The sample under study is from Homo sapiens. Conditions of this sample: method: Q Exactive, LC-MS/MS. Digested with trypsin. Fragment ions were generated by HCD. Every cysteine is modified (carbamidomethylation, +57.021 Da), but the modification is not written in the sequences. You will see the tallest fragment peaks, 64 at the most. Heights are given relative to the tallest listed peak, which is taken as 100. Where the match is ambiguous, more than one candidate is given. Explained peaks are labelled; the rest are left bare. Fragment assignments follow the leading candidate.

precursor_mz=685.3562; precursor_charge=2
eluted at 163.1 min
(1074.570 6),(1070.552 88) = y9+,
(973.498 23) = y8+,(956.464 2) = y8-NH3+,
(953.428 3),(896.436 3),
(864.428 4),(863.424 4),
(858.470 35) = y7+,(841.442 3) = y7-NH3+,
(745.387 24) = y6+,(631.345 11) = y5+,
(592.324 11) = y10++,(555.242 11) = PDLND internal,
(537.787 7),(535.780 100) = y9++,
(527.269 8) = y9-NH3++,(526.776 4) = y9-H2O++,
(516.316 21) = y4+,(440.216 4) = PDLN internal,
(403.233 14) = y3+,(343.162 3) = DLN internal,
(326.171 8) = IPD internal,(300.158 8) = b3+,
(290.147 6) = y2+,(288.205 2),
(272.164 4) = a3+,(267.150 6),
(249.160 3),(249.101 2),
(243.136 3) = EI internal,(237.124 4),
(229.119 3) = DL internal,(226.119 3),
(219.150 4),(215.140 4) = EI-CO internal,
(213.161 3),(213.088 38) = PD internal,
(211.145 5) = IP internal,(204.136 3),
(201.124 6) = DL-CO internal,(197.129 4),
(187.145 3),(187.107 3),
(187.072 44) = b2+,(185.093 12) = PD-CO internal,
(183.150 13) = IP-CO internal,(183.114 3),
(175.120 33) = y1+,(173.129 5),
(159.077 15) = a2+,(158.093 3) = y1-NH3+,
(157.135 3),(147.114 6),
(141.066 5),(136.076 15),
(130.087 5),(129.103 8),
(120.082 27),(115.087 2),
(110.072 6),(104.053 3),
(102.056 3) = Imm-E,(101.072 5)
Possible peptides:
1. GEIPDLNDILDR (prob. 0.99)
Modifications: none
Backbone bonds with an ion: 10 of 11
From protein: Glycogen [starch] synthase, liver (GYS2, P54840)
Location: 411-422
Protein's organism: Homo sapiens
Measured neutral mass: 1368.698 Da
Residues the ladder does not order: G1-E2